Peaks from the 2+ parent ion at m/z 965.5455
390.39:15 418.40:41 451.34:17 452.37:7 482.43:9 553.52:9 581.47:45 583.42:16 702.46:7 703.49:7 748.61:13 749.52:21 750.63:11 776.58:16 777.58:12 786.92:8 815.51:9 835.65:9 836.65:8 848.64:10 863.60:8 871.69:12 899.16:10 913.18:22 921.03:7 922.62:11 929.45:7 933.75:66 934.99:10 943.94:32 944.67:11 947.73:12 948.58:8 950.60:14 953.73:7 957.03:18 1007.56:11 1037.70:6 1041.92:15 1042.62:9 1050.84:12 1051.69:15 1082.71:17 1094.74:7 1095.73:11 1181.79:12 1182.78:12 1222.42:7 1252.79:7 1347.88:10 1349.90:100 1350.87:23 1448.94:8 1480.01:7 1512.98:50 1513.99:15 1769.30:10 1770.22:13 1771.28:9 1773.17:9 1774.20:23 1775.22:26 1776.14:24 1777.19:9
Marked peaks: y(4) at 482.43, y(5) +T at 583.42, y(9) at 1082.71, y(10) +V at 1181.79, y(11) +A at 1252.79, y(12) +P at 1349.90, y(13) +Y at 1512.98, b(1) +(+304.21)-L at 418.40, b(2) +Y at 581.47, b(4) +PA at 749.52, b(5) +V at 848.64, b(9) at 1347.88, b(10) +T at 1448.94, y(8)-18 at 950.60, b(6)-18 at 944.67, a(1) at 390.39, a(2) at 553.52, b(4) 13C at 750.63, y(12) 13C at 1350.87, y(13) 13C at 1513.99
Assignment: (+304.21)-LYPAVNQQETPLPR, probability 0.99
PTMs: a TMTpro tag on the N-terminus
Molecular formula: C81[13C]7H141N21[15N]2O25
Calculated mass: 1929.0645 Da
Precursor mass error: +6.2 ppm
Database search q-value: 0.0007
Protein: Ran-binding protein 10 (RANBP10, Q6VN20)
Residues: 42-55
Organism: Homo sapiens
Measured neutral mass: 1929.076 Da

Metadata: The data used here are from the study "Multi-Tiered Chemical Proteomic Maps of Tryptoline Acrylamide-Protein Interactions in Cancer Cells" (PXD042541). Origin (species): Homo sapiens. The study maps protein targets of stereochemically defined, alkyne-tagged tryptoline acrylamide electrophiles (stereoprobes) in human cancer cells. It combines protein-directed and cysteine-directed activity-based protein profiling of compound-treated cells. Each run appears to combine several compound treatments in one multiplexed sample. Conditions of this sample: strain: Ramos; material: cells. Enzymatic digestion was performed using trypsin. How were the ions fragmented? By CID. Fragment tolerance: 0.5 m/z.